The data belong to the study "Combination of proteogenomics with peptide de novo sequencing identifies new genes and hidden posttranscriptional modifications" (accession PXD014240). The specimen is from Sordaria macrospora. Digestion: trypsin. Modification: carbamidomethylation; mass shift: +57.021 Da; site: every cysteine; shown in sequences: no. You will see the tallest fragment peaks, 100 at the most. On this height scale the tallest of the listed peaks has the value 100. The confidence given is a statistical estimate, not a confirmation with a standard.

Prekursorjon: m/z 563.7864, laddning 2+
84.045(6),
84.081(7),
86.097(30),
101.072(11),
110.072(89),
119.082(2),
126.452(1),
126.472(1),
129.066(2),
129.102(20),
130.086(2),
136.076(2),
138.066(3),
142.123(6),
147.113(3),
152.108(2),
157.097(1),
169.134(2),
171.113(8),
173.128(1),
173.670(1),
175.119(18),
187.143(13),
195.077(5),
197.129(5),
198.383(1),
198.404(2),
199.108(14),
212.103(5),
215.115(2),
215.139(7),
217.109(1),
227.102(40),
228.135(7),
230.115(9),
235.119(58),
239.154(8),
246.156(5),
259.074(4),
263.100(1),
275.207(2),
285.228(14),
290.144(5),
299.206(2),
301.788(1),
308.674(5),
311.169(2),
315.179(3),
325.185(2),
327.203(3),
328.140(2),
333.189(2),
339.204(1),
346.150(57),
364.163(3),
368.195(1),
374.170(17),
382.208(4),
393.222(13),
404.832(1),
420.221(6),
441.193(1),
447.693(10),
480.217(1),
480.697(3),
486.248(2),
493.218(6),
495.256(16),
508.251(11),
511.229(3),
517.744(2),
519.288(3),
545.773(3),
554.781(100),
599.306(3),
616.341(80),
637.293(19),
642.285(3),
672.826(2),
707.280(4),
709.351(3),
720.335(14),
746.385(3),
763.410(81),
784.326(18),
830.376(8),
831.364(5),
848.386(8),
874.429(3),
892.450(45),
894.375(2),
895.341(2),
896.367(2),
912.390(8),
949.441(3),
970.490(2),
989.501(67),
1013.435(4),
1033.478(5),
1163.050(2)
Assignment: HPEFPVSTGR (0.99)
Elemental formula: C50H75N15O15
Calculated mass: 1125.5567 Da
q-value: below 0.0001
From protein: Methyltransferase (SMACR_12810, A0A8S8ZGU1)
Protein's organism: Sordaria macrospora
Order not fixed by the main ion series: T8-G9
Peak assignments:
immonium E-18: 84.045
immonium H: 110.072
internal-PV-28: 169.134
y1: 175.119
internal-PV: 197.129
internal-PE-28: 199.108
y2-17: 215.115
b2-18: 217.109
internal-PE: 227.102
b2: 235.119
y6^2+: 308.674
y3-18: 315.179
y3: 333.189
b3-18: 346.150
b3: 364.163
internal-PEF: 374.170
y7^2+: 382.208
y4: 420.221
y9-18^2+: 486.248
b4-18: 493.218
y9^2+: 495.256
b4: 511.229
y5: 519.288
parent-18^2+: 554.781
y6: 616.341
y7-17: 746.385
y7: 763.410
y8: 892.450
y9: 989.501